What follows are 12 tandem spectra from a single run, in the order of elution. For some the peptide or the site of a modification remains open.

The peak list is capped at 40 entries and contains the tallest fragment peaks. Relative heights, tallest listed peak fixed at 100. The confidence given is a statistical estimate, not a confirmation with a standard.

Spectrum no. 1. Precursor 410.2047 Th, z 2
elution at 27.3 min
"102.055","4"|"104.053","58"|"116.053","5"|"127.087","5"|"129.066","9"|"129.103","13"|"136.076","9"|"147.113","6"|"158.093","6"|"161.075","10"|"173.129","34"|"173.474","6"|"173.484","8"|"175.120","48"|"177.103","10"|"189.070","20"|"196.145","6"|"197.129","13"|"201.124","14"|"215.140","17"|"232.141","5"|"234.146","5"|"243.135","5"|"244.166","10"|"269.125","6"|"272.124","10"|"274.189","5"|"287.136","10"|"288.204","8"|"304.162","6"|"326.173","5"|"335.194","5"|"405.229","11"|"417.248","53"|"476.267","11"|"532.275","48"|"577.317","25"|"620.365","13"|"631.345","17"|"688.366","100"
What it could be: {"MGVDIER": "firm, 99%"}
Backbone bonds with an ion: 6 of 6
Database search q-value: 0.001
Neutral mass: 818.395 Da
Order not fixed by the main ion series: none
Fragment assignments:
"102.055","4" = imm(E)|"104.053","58" = imm(M)|"116.053","5" = ?|"127.087","5" = ?|"129.066","9" = ?|"129.103","13" = ?|"136.076","9" = ?|"147.113","6" = ?|"158.093","6" = y1-NH3|"161.075","10" = a2|"173.129","34" = ?|"173.474","6" = ?|"173.484","8" = ?|"175.120","48" = y1|"177.103","10" = ?|"189.070","20" = b2|"196.145","6" = ?|"197.129","13" = ?|"201.124","14" = ?|"215.140","17" = IE-CO internal|"232.141","5" = ?|"234.146","5" = ?|"243.135","5" = IE internal|"244.166","10" = ?|"269.125","6" = ?|"272.124","10" = GVD internal|"274.189","5" = ?|"287.136","10" = y2-NH3|"288.204","8" = ?|"304.162","6" = y2|"326.173","5" = ?|"335.194","5" = ?|"405.229","11" = ?|"417.248","53" = y3|"476.267","11" = ?|"532.275","48" = y4|"577.317","25" = ?|"620.365","13" = ?|"631.345","17" = y5|"688.366","100" = y6

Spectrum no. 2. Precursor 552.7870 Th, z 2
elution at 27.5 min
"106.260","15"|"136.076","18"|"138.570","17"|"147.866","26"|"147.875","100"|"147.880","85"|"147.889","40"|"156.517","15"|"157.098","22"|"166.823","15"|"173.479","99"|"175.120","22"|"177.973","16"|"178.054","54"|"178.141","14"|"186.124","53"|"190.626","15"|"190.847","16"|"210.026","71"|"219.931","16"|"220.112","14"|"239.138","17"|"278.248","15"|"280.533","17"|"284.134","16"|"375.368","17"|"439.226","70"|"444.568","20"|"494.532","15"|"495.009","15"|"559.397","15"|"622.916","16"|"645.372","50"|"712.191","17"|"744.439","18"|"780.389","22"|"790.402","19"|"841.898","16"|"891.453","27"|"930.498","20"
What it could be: {"SSDAVQQLTR": "good, 90%"}
Backbone bonds with an ion: 4 of 9
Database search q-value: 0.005
Neutral mass: 1103.559 Da
Order not fixed by the main ion series: D3-A4, Q6-T9
Fragment assignments:
"106.260","15" = ?|"136.076","18" = ?|"138.570","17" = ?|"147.866","26" = ?|"147.875","100" = ?|"147.880","85" = ?|"147.889","40" = ?|"156.517","15" = ?|"157.098","22" = ?|"166.823","15" = ?|"173.479","99" = ?|"175.120","22" = y1|"177.973","16" = ?|"178.054","54" = ?|"178.141","14" = ?|"186.124","53" = ?|"190.626","15" = ?|"190.847","16" = ?|"210.026","71" = ?|"219.931","16" = ?|"220.112","14" = ?|"239.138","17" = ?|"278.248","15" = ?|"280.533","17" = ?|"284.134","16" = ?|"375.368","17" = ?|"439.226","70" = ?|"444.568","20" = ?|"494.532","15" = ?|"495.009","15" = ?|"559.397","15" = ?|"622.916","16" = ?|"645.372","50" = y5|"712.191","17" = ?|"744.439","18" = y6|"780.389","22" = ?|"790.402","19" = ?|"841.898","16" = ?|"891.453","27" = ?|"930.498","20" = y8

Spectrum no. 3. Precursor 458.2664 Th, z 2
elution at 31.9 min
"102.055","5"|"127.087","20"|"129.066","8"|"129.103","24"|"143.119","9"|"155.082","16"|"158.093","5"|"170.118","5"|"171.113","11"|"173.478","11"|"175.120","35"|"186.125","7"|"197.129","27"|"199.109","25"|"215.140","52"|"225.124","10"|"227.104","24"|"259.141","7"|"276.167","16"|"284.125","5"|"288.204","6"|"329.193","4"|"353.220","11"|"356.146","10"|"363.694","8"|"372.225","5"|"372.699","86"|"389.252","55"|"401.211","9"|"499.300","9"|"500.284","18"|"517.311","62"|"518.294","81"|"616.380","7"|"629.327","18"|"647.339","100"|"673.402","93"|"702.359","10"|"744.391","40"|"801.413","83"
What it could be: {"EIGVQTIR": "firm, 99%"}
Backbone bonds with an ion: 6 of 7
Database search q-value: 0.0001
Neutral mass: 914.518 Da
Order not fixed by the main ion series: E1-I2
Fragment assignments:
"102.055","5" = a1|"127.087","20" = ?|"129.066","8" = ?|"129.103","24" = ?|"143.119","9" = ?|"155.082","16" = ?|"158.093","5" = y1-NH3|"170.118","5" = ?|"171.113","11" = ?|"173.478","11" = ?|"175.120","35" = y1|"186.125","7" = ?|"197.129","27" = ?|"199.109","25" = ?|"215.140","52" = a2|"225.124","10" = b2-H2O|"227.104","24" = ?|"259.141","7" = ?|"276.167","16" = ?|"284.125","5" = ?|"288.204","6" = y2|"329.193","4" = ?|"353.220","11" = ?|"356.146","10" = ?|"363.694","8" = ?|"372.225","5" = y3-NH3|"372.699","86" = ?|"389.252","55" = y3|"401.211","9" = ?|"499.300","9" = y4-H2O|"500.284","18" = y4-NH3|"517.311","62" = y4|"518.294","81" = ?|"616.380","7" = y5|"629.327","18" = ?|"647.339","100" = ?|"673.402","93" = y6|"702.359","10" = ?|"744.391","40" = ?|"801.413","83" = ?
Likely also present: LGPEEITR, 2+, precursor 457.75. Ions: b2 (171.113), y2 (276.167), y4 (518.294), y5 (647.339), y6 (744.391), y7 (801.413)

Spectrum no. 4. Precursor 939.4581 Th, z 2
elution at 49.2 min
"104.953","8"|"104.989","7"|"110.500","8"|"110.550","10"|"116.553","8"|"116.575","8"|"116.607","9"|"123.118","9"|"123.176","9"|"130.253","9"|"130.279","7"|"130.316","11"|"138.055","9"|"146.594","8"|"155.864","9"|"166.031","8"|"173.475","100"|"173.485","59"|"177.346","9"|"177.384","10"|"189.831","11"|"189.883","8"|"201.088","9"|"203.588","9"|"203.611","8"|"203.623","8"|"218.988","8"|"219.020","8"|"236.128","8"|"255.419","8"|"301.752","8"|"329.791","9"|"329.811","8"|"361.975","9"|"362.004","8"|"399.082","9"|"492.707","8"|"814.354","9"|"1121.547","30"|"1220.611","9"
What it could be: {"AEVSGDVVSVETTAEGATR": "tentative, 60%"}
Neutral mass: 1876.902 Da
Fragment assignments:
"104.953","8" = ?|"104.989","7" = ?|"110.500","8" = ?|"110.550","10" = ?|"116.553","8" = ?|"116.575","8" = ?|"116.607","9" = ?|"123.118","9" = ?|"123.176","9" = ?|"130.253","9" = ?|"130.279","7" = ?|"130.316","11" = ?|"138.055","9" = ?|"146.594","8" = ?|"155.864","9" = ?|"166.031","8" = ?|"173.475","100" = ?|"173.485","59" = ?|"177.346","9" = ?|"177.384","10" = ?|"189.831","11" = ?|"189.883","8" = ?|"201.088","9" = b2|"203.588","9" = ?|"203.611","8" = ?|"203.623","8" = ?|"218.988","8" = ?|"219.020","8" = ?|"236.128","8" = ?|"255.419","8" = ?|"301.752","8" = ?|"329.791","9" = ?|"329.811","8" = ?|"361.975","9" = ?|"362.004","8" = ?|"399.082","9" = ?|"492.707","8" = ?|"814.354","9" = ?|"1121.547","30" = y11|"1220.611","9" = y12

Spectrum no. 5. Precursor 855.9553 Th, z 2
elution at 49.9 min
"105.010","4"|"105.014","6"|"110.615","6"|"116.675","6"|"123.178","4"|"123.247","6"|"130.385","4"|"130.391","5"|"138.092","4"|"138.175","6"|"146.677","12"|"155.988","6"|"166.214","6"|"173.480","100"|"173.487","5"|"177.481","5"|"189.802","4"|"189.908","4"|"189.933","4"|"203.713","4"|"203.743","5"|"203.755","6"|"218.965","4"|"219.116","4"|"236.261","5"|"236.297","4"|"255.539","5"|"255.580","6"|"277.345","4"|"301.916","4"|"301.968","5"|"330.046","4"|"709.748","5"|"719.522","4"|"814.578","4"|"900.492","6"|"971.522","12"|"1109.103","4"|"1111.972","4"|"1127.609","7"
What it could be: {"AQAEALGVAPESLPTTR": "tentative, 60%"}
Neutral mass: 1709.896 Da
Fragment assignments:
"105.010","4" = ?|"105.014","6" = ?|"110.615","6" = ?|"116.675","6" = ?|"123.178","4" = ?|"123.247","6" = ?|"130.385","4" = ?|"130.391","5" = ?|"138.092","4" = ?|"138.175","6" = ?|"146.677","12" = ?|"155.988","6" = ?|"166.214","6" = ?|"173.480","100" = ?|"173.487","5" = ?|"177.481","5" = ?|"189.802","4" = ?|"189.908","4" = ?|"189.933","4" = ?|"203.713","4" = ?|"203.743","5" = ?|"203.755","6" = ?|"218.965","4" = ?|"219.116","4" = ?|"236.261","5" = ?|"236.297","4" = ?|"255.539","5" = ?|"255.580","6" = ?|"277.345","4" = ?|"301.916","4" = ?|"301.968","5" = ?|"330.046","4" = ?|"709.748","5" = ?|"719.522","4" = ?|"814.578","4" = ?|"900.492","6" = y8|"971.522","12" = y9|"1109.103","4" = ?|"1111.972","4" = ?|"1127.609","7" = y11

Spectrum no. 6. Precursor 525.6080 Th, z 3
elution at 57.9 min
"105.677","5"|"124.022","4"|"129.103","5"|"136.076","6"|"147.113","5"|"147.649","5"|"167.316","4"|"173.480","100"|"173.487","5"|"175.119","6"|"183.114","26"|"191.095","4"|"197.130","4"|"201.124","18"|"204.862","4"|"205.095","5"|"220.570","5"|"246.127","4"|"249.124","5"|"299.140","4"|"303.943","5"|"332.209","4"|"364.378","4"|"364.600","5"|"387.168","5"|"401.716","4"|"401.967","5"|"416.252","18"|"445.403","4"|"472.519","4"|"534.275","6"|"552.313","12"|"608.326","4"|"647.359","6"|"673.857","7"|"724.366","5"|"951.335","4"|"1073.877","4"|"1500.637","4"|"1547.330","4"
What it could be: {"EVGGEMDLSKLPATK": "good, 90%"}
Backbone bonds with an ion: 4 of 14
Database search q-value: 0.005
Neutral mass: 1573.802 Da
Order not fixed by the main ion series: E1-V2, G3-E5, M6-L11, P12-T14
Fragment assignments:
"105.677","5" = ?|"124.022","4" = ?|"129.103","5" = y1-H2O|"136.076","6" = ?|"147.113","5" = y1|"147.649","5" = ?|"167.316","4" = ?|"173.480","100" = ?|"173.487","5" = ?|"175.119","6" = ?|"183.114","26" = ?|"191.095","4" = ?|"197.130","4" = ?|"201.124","18" = a2|"204.862","4" = ?|"205.095","5" = ?|"220.570","5" = ?|"246.127","4" = ?|"249.124","5" = ?|"299.140","4" = ?|"303.943","5" = ?|"332.209","4" = ?|"364.378","4" = ?|"364.600","5" = ?|"387.168","5" = ?|"401.716","4" = ?|"401.967","5" = ?|"416.252","18" = y4|"445.403","4" = ?|"472.519","4" = ?|"534.275","6" = ?|"552.313","12" = y10^2|"608.326","4" = y11-NH3^2|"647.359","6" = ?|"673.857","7" = y13^2|"724.366","5" = ?|"951.335","4" = ?|"1073.877","4" = ?|"1500.637","4" = ?|"1547.330","4" = ?

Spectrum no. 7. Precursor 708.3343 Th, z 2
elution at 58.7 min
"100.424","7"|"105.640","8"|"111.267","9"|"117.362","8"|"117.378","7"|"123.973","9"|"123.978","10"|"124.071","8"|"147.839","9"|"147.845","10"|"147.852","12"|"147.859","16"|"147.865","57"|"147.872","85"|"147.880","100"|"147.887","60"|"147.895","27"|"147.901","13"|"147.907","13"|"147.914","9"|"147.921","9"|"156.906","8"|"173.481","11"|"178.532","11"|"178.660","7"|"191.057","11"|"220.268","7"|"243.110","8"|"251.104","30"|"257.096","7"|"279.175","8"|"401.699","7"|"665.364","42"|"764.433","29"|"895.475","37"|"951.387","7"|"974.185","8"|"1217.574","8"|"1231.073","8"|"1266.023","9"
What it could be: {"DYNQMVYVVER": "good, 90%"}
Backbone bonds with an ion: 3 of 10
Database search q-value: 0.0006
Neutral mass: 1414.654 Da
Order not fixed by the main ion series: D1-Q4, Y7-R11
Fragment assignments:
"100.424","7" = ?|"105.640","8" = ?|"111.267","9" = ?|"117.362","8" = ?|"117.378","7" = ?|"123.973","9" = ?|"123.978","10" = ?|"124.071","8" = ?|"147.839","9" = ?|"147.845","10" = ?|"147.852","12" = ?|"147.859","16" = ?|"147.865","57" = ?|"147.872","85" = ?|"147.880","100" = ?|"147.887","60" = ?|"147.895","27" = ?|"147.901","13" = ?|"147.907","13" = ?|"147.914","9" = ?|"147.921","9" = ?|"156.906","8" = ?|"173.481","11" = ?|"178.532","11" = ?|"178.660","7" = ?|"191.057","11" = ?|"220.268","7" = ?|"243.110","8" = ?|"251.104","30" = a2|"257.096","7" = ?|"279.175","8" = ?|"401.699","7" = ?|"665.364","42" = y5|"764.433","29" = y6|"895.475","37" = y7|"951.387","7" = ?|"974.185","8" = ?|"1217.574","8" = ?|"1231.073","8" = ?|"1266.023","9" = ?

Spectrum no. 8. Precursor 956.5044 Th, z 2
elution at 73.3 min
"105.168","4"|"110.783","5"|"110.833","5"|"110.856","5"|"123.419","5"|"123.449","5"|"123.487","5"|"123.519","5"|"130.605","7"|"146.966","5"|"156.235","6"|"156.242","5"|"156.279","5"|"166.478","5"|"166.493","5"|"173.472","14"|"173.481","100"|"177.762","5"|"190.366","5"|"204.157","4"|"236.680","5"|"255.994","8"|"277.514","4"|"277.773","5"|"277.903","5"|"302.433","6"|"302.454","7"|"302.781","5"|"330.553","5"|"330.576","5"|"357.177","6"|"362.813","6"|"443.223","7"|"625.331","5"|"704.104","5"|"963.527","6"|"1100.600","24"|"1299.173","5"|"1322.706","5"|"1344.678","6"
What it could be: {"ADGIVLNEPSVVAIETER": "tentative, 60%"}
Neutral mass: 1910.994 Da
Fragment assignments:
"105.168","4" = ?|"110.783","5" = ?|"110.833","5" = ?|"110.856","5" = ?|"123.419","5" = ?|"123.449","5" = ?|"123.487","5" = ?|"123.519","5" = ?|"130.605","7" = ?|"146.966","5" = ?|"156.235","6" = ?|"156.242","5" = ?|"156.279","5" = ?|"166.478","5" = ?|"166.493","5" = ?|"173.472","14" = ?|"173.481","100" = ?|"177.762","5" = ?|"190.366","5" = ?|"204.157","4" = ?|"236.680","5" = ?|"255.994","8" = ?|"277.514","4" = ?|"277.773","5" = ?|"277.903","5" = ?|"302.433","6" = ?|"302.454","7" = ?|"302.781","5" = ?|"330.553","5" = ?|"330.576","5" = ?|"357.177","6" = b4|"362.813","6" = ?|"443.223","7" = ?|"625.331","5" = ?|"704.104","5" = ?|"963.527","6" = ?|"1100.600","24" = y10|"1299.173","5" = ?|"1322.706","5" = ?|"1344.678","6" = ?

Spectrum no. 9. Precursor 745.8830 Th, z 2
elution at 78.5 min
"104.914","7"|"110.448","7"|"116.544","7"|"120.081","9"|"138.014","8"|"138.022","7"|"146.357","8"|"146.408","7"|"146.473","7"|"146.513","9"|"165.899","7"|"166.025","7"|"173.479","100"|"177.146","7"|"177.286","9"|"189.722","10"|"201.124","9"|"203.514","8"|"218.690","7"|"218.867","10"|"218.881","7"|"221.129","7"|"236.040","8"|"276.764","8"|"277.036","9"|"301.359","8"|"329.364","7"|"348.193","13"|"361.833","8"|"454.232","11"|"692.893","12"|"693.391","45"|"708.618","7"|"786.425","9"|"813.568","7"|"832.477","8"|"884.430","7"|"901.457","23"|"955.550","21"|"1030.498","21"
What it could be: {"SLFLEDGALAGQNR": "good, 90%"}
Backbone bonds with an ion: 5 of 13
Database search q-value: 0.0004
Neutral mass: 1489.751 Da
Order not fixed by the main ion series: S1-L2, G7-R14
Fragment assignments:
"104.914","7" = ?|"110.448","7" = ?|"116.544","7" = ?|"120.081","9" = imm(F)|"138.014","8" = ?|"138.022","7" = ?|"146.357","8" = ?|"146.408","7" = ?|"146.473","7" = ?|"146.513","9" = ?|"165.899","7" = ?|"166.025","7" = ?|"173.479","100" = ?|"177.146","7" = ?|"177.286","9" = ?|"189.722","10" = ?|"201.124","9" = b2|"203.514","8" = ?|"218.690","7" = ?|"218.867","10" = ?|"218.881","7" = ?|"221.129","7" = ?|"236.040","8" = ?|"276.764","8" = ?|"277.036","9" = ?|"301.359","8" = ?|"329.364","7" = ?|"348.193","13" = b3|"361.833","8" = ?|"454.232","11" = ?|"692.893","12" = ?|"693.391","45" = ?|"708.618","7" = ?|"786.425","9" = y8|"813.568","7" = ?|"832.477","8" = ?|"884.430","7" = y9-NH3|"901.457","23" = y9|"955.550","21" = ?|"1030.498","21" = y10

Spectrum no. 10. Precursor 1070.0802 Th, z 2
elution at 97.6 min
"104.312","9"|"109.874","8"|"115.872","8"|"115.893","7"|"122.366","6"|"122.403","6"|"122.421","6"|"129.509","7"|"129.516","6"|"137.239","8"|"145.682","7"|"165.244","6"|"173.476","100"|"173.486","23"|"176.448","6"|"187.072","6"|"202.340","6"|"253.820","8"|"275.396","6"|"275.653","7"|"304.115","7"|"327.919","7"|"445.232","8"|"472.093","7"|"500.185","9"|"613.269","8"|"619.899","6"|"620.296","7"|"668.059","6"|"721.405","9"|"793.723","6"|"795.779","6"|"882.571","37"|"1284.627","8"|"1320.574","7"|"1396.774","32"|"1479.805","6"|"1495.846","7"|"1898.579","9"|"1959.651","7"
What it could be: {"TIETAQVDADNVPELVALIK": "tentative, 60%"}
Neutral mass: 2138.146 Da
Fragment assignments:
"104.312","9" = ?|"109.874","8" = ?|"115.872","8" = ?|"115.893","7" = ?|"122.366","6" = ?|"122.403","6" = ?|"122.421","6" = ?|"129.509","7" = ?|"129.516","6" = ?|"137.239","8" = ?|"145.682","7" = ?|"165.244","6" = ?|"173.476","100" = ?|"173.486","23" = ?|"176.448","6" = ?|"187.072","6" = ?|"202.340","6" = ?|"253.820","8" = ?|"275.396","6" = ?|"275.653","7" = ?|"304.115","7" = ?|"327.919","7" = ?|"445.232","8" = b4|"472.093","7" = ?|"500.185","9" = ?|"613.269","8" = ?|"619.899","6" = ?|"620.296","7" = ?|"668.059","6" = ?|"721.405","9" = ?|"793.723","6" = ?|"795.779","6" = ?|"882.571","37" = y8|"1284.627","8" = ?|"1320.574","7" = ?|"1396.774","32" = y13|"1479.805","6" = ?|"1495.846","7" = y14|"1898.579","9" = ?|"1959.651","7" = ?

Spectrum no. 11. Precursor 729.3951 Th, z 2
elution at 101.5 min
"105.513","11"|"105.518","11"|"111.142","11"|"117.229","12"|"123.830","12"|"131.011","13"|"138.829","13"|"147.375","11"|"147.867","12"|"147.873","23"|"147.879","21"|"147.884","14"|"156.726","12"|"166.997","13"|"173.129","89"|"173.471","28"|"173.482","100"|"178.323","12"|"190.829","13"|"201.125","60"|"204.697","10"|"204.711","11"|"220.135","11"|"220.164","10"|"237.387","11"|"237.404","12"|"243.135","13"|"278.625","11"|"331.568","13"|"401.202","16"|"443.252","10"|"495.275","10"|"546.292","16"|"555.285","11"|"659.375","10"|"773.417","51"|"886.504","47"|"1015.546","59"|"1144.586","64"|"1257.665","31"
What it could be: {"SLLEELNLEELR": "firm, 99%"}
Backbone bonds with an ion: 7 of 11
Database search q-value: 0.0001
Neutral mass: 1456.776 Da
Order not fixed by the main ion series: S1-L2, E9-R12
Fragment assignments:
"105.513","11" = ?|"105.518","11" = ?|"111.142","11" = ?|"117.229","12" = ?|"123.830","12" = ?|"131.011","13" = ?|"138.829","13" = ?|"147.375","11" = ?|"147.867","12" = ?|"147.873","23" = ?|"147.879","21" = ?|"147.884","14" = ?|"156.726","12" = ?|"166.997","13" = ?|"173.129","89" = a2|"173.471","28" = ?|"173.482","100" = ?|"178.323","12" = ?|"190.829","13" = ?|"201.125","60" = b2|"204.697","10" = ?|"204.711","11" = ?|"220.135","11" = ?|"220.164","10" = ?|"237.387","11" = ?|"237.404","12" = ?|"243.135","13" = LE internal|"278.625","11" = ?|"331.568","13" = ?|"401.202","16" = ?|"443.252","10" = b4|"495.275","10" = ?|"546.292","16" = y4|"555.285","11" = ?|"659.375","10" = y5|"773.417","51" = y6|"886.504","47" = y7|"1015.546","59" = y8|"1144.586","64" = y9|"1257.665","31" = y10

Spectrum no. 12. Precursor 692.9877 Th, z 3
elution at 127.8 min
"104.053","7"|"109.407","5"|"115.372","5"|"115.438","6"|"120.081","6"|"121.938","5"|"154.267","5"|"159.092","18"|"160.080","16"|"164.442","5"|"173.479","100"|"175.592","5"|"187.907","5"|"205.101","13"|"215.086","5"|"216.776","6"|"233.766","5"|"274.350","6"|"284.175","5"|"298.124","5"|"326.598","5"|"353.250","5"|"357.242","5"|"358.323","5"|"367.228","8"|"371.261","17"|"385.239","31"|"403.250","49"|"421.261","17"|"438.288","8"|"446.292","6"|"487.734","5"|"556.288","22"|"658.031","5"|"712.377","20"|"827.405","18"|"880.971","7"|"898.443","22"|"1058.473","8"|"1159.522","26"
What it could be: {"MTTVEGLWTC[+57.0215]ADGVGASGHK": "good, 90%"}
Backbone bonds with an ion: 7 of 19
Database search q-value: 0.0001
Neutral mass: 2075.941 Da
Order not fixed by the main ion series: M1-W8, G13-V14, G15-G18, H19-K20
Fragment assignments:
"104.053","7" = imm(M)|"109.407","5" = ?|"115.372","5" = ?|"115.438","6" = ?|"120.081","6" = ?|"121.938","5" = ?|"154.267","5" = ?|"159.092","18" = imm(W)|"160.080","16" = ?|"164.442","5" = ?|"173.479","100" = ?|"175.592","5" = ?|"187.907","5" = ?|"205.101","13" = a2|"215.086","5" = b2-H2O|"216.776","6" = ?|"233.766","5" = ?|"274.350","6" = ?|"284.175","5" = y2|"298.124","5" = ?|"326.598","5" = ?|"353.250","5" = ?|"357.242","5" = ?|"358.323","5" = ?|"367.228","8" = ?|"371.261","17" = ?|"385.239","31" = ?|"403.250","49" = ?|"421.261","17" = ?|"438.288","8" = ?|"446.292","6" = ?|"487.734","5" = ?|"556.288","22" = y6|"658.031","5" = ?|"712.377","20" = y8|"827.405","18" = y9|"880.971","7" = ?|"898.443","22" = y10|"1058.473","8" = y11|"1159.522","26" = y12

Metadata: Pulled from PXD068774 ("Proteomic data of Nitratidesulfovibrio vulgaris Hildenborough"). Source species: Nitratidesulfovibrio vulgaris str. Hildenborough. The study examines how the sulfonamide antibiotic sulfamethoxazole (SMX) affects the physiology and proteome of the sulfate-reducing bacterium Nitratidesulfovibrio vulgaris Hildenborough, which transforms SMX anaerobically. Triplicate cultures grown on hydrogen plus acetate with sulfate, with or without 100 µM SMX, and SMX cultures grown with lactate and sulfate were harvested in stationary phase for label-free shotgun proteomics. Sample details: strain: Hildenborough DSM 644; material: whole cell pellet; treatment: no sulfamethoxazole; dose: 0 µM; medium: hydrogen, acetate, sulfate; time: day 31, late stationary phase; extract: tryptic digest of crude extract. Enzyme: trypsin. Fragmentation was carried out by HCD, with Orbitrap Fusion as the instrument.